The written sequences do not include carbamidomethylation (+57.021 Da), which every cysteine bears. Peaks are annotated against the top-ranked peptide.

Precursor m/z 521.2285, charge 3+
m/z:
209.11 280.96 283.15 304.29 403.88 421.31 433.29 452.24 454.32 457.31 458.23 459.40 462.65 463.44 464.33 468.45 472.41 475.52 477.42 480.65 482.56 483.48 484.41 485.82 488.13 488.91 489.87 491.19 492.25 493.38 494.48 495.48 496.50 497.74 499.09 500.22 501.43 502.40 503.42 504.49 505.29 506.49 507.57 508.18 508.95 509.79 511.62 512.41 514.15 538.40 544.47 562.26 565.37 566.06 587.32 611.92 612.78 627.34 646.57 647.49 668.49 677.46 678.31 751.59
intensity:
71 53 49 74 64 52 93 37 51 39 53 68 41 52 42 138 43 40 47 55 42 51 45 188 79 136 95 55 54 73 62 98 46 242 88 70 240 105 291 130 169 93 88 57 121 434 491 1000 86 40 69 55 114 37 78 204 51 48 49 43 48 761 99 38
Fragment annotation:
- 512.41: b5
- 677.46: y11++
- 497.74: y12+++
- 611.92: y10++
- 468.45: y7++
- 209.11: b2
- 627.34: b6
Best candidate: AHMTADEMDEQRK [0.95]
Molecular formula: C61H100N20O24S2
Calculated mass: 1560.6661 Da
Bonds covered: 5 of 12
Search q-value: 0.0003
Measured neutral mass: 1560.664 Da

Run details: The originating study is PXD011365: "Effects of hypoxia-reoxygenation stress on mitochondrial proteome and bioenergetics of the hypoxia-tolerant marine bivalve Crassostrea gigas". Sample species: Magallana gigas. Recorded for this sample: material: gill mitochondria; extract: phosphoprotein-enriched mitochondrial proteins. Enzyme: trypsin. Low-resolution MS/MS; allow 0.5 m/z on fragment masses.